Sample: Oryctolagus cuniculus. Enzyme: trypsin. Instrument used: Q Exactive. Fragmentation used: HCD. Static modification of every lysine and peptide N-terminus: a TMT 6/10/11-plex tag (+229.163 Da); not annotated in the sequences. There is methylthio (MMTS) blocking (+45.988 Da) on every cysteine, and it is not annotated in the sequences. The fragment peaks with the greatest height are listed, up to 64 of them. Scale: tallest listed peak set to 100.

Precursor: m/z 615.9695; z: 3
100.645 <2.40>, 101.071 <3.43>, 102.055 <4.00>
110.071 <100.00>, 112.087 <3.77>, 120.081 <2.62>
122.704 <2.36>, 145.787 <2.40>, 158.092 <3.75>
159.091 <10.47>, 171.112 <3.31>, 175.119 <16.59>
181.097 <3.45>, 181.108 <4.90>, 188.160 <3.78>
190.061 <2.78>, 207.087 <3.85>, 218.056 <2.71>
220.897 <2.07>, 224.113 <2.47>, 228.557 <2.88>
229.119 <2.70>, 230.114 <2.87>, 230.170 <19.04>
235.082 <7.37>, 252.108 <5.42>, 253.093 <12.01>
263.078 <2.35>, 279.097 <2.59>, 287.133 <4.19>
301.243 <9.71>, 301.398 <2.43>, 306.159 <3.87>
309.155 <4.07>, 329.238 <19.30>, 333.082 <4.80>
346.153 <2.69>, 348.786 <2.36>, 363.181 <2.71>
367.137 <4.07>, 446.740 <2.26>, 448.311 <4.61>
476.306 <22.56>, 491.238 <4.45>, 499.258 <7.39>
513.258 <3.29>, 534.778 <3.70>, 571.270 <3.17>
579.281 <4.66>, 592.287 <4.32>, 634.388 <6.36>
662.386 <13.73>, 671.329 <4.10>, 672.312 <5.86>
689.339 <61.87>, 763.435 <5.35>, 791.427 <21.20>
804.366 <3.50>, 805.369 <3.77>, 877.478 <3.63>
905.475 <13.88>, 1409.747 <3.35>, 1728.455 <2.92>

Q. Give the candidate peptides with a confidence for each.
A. VFWENHDPTQGMR - 0.99

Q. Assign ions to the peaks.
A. 101.071 imm(Q), 102.055 imm(E), 110.071 imm(H), 112.087 imm(R-NH3), 120.081 imm(F), 158.092 y1-NH3, 159.091 imm(W), 175.119 y1, 224.113 int. NH-CO, 230.114 int. TQ, 230.170 cleaved tag, 252.108 int. NH, 253.093 int. HD, 287.133 int. TQG, 301.243 a1, 306.159 y2, 329.238 b1, 346.153 y3-NH3, 363.181 y3, 367.137 int. NHD, 448.311 a2, 476.306 b2, 491.238 y4, 513.258 b6-NH3++, 579.281 b7++, 592.287 y5, 634.388 a3, 662.386 b3, 671.329 y6-H2O, 672.312 y6-NH3, 689.339 y6, 763.435 a4, 791.427 b4, 804.366 y7, 877.478 a5, 905.475 b5

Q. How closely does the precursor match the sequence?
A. The m/z calculates to 615.9683, so the error is +1.9 ppm.

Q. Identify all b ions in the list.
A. b1, b2, b3, b4, b5 and b7.

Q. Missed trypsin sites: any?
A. Zero.

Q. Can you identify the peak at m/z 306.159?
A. You are looking at y2 at m/z 306.159, which corresponds to the last 2 residues (MR), charge 1+.